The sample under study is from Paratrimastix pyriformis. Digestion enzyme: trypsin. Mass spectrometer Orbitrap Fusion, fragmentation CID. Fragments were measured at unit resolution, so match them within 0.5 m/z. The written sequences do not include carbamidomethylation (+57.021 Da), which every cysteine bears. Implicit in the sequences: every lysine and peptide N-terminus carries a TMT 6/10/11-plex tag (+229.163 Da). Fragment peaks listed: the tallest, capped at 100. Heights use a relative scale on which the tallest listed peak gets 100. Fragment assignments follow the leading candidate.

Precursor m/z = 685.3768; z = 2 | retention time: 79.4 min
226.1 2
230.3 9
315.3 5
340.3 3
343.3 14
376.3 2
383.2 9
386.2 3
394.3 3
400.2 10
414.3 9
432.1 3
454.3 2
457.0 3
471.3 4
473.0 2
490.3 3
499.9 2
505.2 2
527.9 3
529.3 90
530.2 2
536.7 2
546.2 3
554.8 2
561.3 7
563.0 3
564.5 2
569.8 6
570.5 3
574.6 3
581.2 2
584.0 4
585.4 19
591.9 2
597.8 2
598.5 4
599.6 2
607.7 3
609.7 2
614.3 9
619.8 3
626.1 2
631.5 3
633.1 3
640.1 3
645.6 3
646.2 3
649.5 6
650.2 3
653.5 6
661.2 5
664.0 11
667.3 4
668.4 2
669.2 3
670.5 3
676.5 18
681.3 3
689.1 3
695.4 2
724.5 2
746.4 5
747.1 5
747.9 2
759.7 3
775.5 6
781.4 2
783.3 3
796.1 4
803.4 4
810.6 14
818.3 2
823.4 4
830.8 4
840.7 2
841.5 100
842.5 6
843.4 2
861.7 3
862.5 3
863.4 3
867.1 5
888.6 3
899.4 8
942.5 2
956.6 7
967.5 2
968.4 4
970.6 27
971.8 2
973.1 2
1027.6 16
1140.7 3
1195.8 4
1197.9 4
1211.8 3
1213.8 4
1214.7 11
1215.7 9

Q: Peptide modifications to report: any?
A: No modifications to list.

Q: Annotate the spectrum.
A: {"y4": 400.2, "y5": 471.3, "y8": 841.5, "y9": 956.6, "y10": 1027.6, "b1": 343.3, "b2": 414.3, "b3": 529.3, "b6": 899.4, "b7": 970.6, "b10": 1195.8, "y4-NH3": 383.2, "y5-NH3": 454.3, "a1": 315.3, "prec-H2O^2+": 676.5, "b3 13C": 530.2, "y8 13C": 842.5, "b7 13C": 971.8}

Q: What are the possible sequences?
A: LADCPLAPGAR
Posterior probability: 0.99

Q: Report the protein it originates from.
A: Cleavage and polyadenylation specificity factor 73 (PAPYR_7461, A0ABQ8UFM2), residues 533 to 543.

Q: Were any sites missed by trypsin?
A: Zero missed sites.